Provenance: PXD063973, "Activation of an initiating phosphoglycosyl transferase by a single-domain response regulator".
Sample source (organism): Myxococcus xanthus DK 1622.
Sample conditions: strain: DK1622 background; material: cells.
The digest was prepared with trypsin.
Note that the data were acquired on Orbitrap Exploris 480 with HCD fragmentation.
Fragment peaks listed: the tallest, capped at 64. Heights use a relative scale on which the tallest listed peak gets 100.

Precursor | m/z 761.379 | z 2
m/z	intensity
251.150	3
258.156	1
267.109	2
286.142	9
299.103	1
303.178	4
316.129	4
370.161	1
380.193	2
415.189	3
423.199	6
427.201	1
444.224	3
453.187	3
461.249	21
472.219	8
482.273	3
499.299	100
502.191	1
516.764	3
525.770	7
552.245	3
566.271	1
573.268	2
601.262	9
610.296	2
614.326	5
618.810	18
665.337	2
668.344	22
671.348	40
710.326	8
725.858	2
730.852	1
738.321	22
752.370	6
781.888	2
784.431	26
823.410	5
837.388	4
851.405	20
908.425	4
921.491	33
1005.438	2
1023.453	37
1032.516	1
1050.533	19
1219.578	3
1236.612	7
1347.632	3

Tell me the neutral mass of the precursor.
Using (m/z − 1.00728) × 2, the mass is 1520.743 Da.

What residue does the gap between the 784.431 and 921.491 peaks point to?
A residue mass of 137.059, that of histidine (H), matches the observed gap of 137.060.

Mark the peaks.
303.178 = y2 | 499.299 = y4 | 614.326 = y5 | 671.348 = y6 | 784.431 = y7 | 921.491 = y8 | 461.249 = y8(2+) | 1050.533 = y9 | 525.770 = y9(2+) | 1236.612 = y10 | 618.810 = y10(2+) | 668.344 = y11(2+) | 725.858 = y12(2+) | 286.142 = b3 | 472.219 = b4 | 601.262 = b5 | 738.321 = b6 | 851.405 = b7 | 908.425 = b8 | 1023.453 = b9 | 1219.578 = b11 | 610.296 = b11(2+) | 1347.632 = b12 | 482.273 = y4-NH3 | 1032.516 = y9-H2O | 516.764 = y9-H2O(2+) | 1005.438 = b9-H2O | 444.224 = a4 | 573.268 = a5 | 710.326 = a6 | 823.410 = a7 | 752.370 = parent-H2O(2+) | 251.150 = int HL | 267.109 = int EH | 316.129 = int WE | 380.193 = int EHL | 423.199 = int HLGD | 453.187 = int WEH | 566.271 = int WEHL

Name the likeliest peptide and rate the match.
  ADVWEHLGDPVQR: very high, 99%